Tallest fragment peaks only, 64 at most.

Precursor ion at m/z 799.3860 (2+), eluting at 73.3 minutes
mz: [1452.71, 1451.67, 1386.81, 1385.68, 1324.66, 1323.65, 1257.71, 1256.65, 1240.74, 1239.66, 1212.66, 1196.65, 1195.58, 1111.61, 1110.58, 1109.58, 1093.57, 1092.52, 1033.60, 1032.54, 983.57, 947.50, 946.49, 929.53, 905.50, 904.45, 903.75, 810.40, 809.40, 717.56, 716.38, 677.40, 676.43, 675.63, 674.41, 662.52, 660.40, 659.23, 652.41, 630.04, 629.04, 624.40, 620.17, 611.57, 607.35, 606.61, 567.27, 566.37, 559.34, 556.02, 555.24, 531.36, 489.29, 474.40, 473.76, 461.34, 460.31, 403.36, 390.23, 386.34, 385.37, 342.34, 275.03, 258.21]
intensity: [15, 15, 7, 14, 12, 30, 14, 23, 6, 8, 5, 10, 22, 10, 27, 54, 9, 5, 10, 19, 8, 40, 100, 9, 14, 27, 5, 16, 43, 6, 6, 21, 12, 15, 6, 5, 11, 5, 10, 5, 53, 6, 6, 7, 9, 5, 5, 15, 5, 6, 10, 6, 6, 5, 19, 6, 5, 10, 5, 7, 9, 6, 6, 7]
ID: VLEFYHDQYQQK
Posterior probability: 99%
Chemical formula: C74H104N18O22; Calculated mass: 1596.7573 Da; Error: +0.1 ppm; Explained intensity: 79%; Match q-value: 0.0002; Protein: Chemotaxis protein (B9G79_03905, A0A1Z3N5K8); Position in protein: 60-71; Taxon: Bdellovibrio bacteriovorus; Observed mass: 1596.757 Da; Order not fixed by the main ion series: V1-L2
Marked peaks:
* 258.21 = y2-NH3
* 342.34 = b3
* 403.36 = y3
* 461.34 = a4
* 473.76 = y7++
* 489.29 = b4
* 555.24 = y8++
* 566.37 = y4
* 567.27 = y4 iso1
* 624.40 = a5
* 629.04 = y9++
* 652.41 = b5
* 677.40 = y5-NH3
* 809.40 = y6
* 810.40 = y6 iso1
* 904.45 = b7
* 905.50 = b7 iso1
* 929.53 = y7-NH3
* 946.49 = y7
* 947.50 = y7 iso1
* 1032.54 = b8
* 1033.60 = b8 iso1
* 1092.52 = y8-NH3
* 1109.58 = y8
* 1110.58 = y8 iso1
* 1195.58 = b9
* 1196.65 = b9 iso1
* 1239.66 = y9-NH3
* 1240.74 = y9-NH3 iso1
* 1256.65 = y9
* 1257.71 = y9 iso1
* 1323.65 = b10
* 1324.66 = b10 iso1
* 1385.68 = y10
* 1386.81 = y10 iso1
* 1451.67 = b11
* 1452.71 = b11 iso1

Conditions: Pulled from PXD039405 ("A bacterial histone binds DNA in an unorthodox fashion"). Experimental condition: organism: Bdellovibrio bacteriovorus; material: cells; extract: sucrose gradient top fraction (soluble cytosolic proteins); method: LTQ Orbitrap Velos, CID, 120 min stepped gradient. Protein cleavage by trypsin. The technique used to fragment the peptides was CID. The fragment scans are low resolution (about ±0.5 m/z).